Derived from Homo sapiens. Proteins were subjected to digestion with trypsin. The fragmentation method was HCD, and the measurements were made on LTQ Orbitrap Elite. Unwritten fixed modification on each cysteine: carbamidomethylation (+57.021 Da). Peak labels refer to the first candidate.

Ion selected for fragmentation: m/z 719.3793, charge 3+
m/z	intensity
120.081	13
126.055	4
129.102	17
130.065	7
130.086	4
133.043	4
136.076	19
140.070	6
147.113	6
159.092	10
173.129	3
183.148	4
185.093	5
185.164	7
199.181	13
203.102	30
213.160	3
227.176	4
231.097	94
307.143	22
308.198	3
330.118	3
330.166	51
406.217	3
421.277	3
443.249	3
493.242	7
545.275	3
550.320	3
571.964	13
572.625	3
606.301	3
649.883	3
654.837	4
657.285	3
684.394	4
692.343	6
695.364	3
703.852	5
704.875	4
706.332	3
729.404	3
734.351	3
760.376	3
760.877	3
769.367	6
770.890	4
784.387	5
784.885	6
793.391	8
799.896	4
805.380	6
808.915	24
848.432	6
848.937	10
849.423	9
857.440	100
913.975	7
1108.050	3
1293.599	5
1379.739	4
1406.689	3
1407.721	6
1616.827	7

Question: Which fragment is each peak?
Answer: y1 +K = 147.113, y2 +C = 307.143, y4 +SV = 493.242, y10 = 1293.599, y11 +I = 1406.689, y11(2+) = 703.852, y13 +PL = 1616.827, y13(2+) = 808.915, y14(2+) +P = 857.440, y15(2+) +I = 913.975, b2 +TE = 231.097, b3 +V = 330.166, b4 +I = 443.249, y1-H2O = 129.102, y1-NH3 = 130.086, y14-H2O(2+) = 848.432, a2 = 203.102, int(VI-CO) = 185.164, int(LI-CO) = 199.181, int(VI) = 213.160, int(LI) = 227.176, int(IPP) = 308.198, int(PPLIE) = 550.320, imm C(cam) = 133.043, imm W = 159.092, y14-H2O(2+) isotope = 848.937

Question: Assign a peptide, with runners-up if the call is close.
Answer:
#1 TEVIPPLIENRQSWSVCK [high]